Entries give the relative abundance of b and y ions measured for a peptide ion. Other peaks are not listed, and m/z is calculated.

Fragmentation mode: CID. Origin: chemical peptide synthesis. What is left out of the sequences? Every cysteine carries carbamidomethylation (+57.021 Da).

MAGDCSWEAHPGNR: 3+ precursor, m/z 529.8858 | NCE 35
175.119 3 y1
203.085 6 b2
326.170 2 y6++
375.133 3 b4
390.691 1 y7++
443.236 8 y4
483.731 3 y8++
573.211 2 b10++
580.295 2 y5
607.262 16 y10++
651.332 1 y6
664.775 6 y11++
693.286 100 y12++
728.805 52 y13++

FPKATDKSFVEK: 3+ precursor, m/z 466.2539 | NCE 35
147.113 5 y1
245.128 10 b2
276.155 4 y2
305.166 4 y5++
330.671 2 b6++
369.213 15 y6++
373.223 7 b3
375.224 12 y3
394.719 17 b7++
426.727 2 y7++
438.235 13 b8++
444.261 5 b4
477.251 3 y8++
511.769 4 b9++
512.769 23 y9++
522.292 18 y4
545.308 5 b5
561.303 13 b10++
576.817 32 y10++
609.324 49 y5
625.824 100 b11++
660.335 24 b6
737.419 4 y6
788.430 8 b7
953.494 1 y8
1024.531 4 y9

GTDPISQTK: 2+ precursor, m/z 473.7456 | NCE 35
147.113 2 y1
159.076 8 b2
248.160 5 y2
274.103 17 b3
337.198 41 y6++
371.156 2 b4
376.219 5 y3
394.711 61 y7++
445.235 15 y8++
463.251 18 y4
484.240 7 b5
571.272 4 b6
576.335 6 y5
673.388 100 y6
699.331 4 b7
788.415 44 y7
800.378 5 b8

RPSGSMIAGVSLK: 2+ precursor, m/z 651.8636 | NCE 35
254.161 4 b2
260.197 21 y2
347.229 55 y3
365.189 4 b7++
400.708 11 b8++
409.744 2 y8++
429.219 28 b9++
446.297 9 y4
478.753 23 b10++
485.247 4 b5
503.319 30 y5
522.269 32 b11++
573.813 51 y12++
574.356 60 y6
578.811 13 b12++
616.287 21 b6
687.440 6 y7
729.371 45 b7
800.408 57 b8
818.480 2 y8
857.430 60 b9
905.512 2 y9
956.498 100 b10
962.534 4 y10
1043.530 70 b11
1049.566 6 y11
1146.619 38 y12
1156.614 81 b12

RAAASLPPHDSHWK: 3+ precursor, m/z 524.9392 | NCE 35
228.146 1 b2
229.130 1 b5++
333.192 8 y2
334.198 4 b7++
382.724 1 b8++
405.188 8 y6++
451.254 6 b9++
453.714 6 y7++
457.252 9 b5
470.251 1 y3
502.241 100 y8++
508.767 4 b10++
552.283 4 b11++
557.283 5 y4
558.783 3 y9++
570.336 75 b6
620.813 8 b12++
667.389 2 b7
672.310 8 y5
673.336 6 y12++
708.855 1 y13++
713.852 16 b13++
809.369 6 y6
906.422 21 y7
1003.474 4 y8

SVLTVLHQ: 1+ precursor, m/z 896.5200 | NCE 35
284.135 13 y2
397.219 17 y3
401.239 2 b4
496.288 9 y4
500.308 7 b5
597.336 15 y5
613.392 13 b6
710.420 14 y6
750.451 100 b7

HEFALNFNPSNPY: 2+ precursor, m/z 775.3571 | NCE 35
279.134 39 y2
393.177 3 y3
485.214 2 b4
577.262 33 y5
579.272 2 b10++
598.298 9 b5
636.294 4 b11++
684.820 26 b12++
691.305 13 y6
712.341 5 b6
838.373 4 y7
859.410 16 b7
952.416 8 y8
973.453 41 b8
1065.500 1 y9
1070.505 2 b9
1157.537 6 b10
1271.580 100 b11

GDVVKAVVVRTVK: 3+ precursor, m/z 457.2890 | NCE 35
147.113 5 y1
173.056 4 b2
272.124 16 b3
301.703 4 y5++
335.200 1 b7++
347.229 4 y3
351.237 7 y6++
371.193 9 b4
384.734 2 b8++
434.269 6 b9++
436.290 28 y8++
499.287 2 b5
500.337 57 y9++
503.330 9 y4
512.319 12 b10++
549.872 100 y10++
562.843 10 b11++
570.325 7 b6
599.406 52 y11++
602.398 22 y5
612.377 34 b12++
669.393 11 b7
701.467 13 y6
768.461 4 b8
800.535 7 y7
871.572 10 y8

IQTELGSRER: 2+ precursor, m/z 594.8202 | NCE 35
175.119 7 y1
242.150 9 b2
302.662 3 y5++
304.162 3 y2
343.198 2 b3
359.204 15 y6++
423.725 1 y7++
443.243 5 b8++
460.263 2 y3
472.240 6 b4
474.249 12 y8++
507.764 1 b9++
538.278 18 y9++
547.295 2 y4
585.324 100 b5
604.316 4 y5
642.346 1 b6
717.400 11 y6
846.443 2 y7
885.479 4 b8
947.490 8 y8
1014.521 15 b9

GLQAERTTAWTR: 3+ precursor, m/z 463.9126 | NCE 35
171.113 11 b2
175.119 3 y1
231.627 2 y3++
267.145 3 y4++
276.167 3 y2
299.171 10 b3
317.669 3 y5++
328.180 3 b6++
370.208 6 b4
378.704 4 b7++
429.227 24 b8++
446.243 9 y7++
499.251 1 b5
510.765 19 y8++
533.283 26 y4
546.283 100 y9++
557.786 2 b10++
608.309 1 b11++
610.313 84 y10++
634.331 5 y5
735.378 2 y6
756.400 2 b7

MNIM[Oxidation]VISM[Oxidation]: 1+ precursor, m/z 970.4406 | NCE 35
359.175 3 b3
366.169 1 y3
465.238 4 y4
506.210 8 b4
605.279 41 b5
612.273 11 y5
718.363 100 b6
725.357 6 y6
805.395 28 b7
839.400 3 y7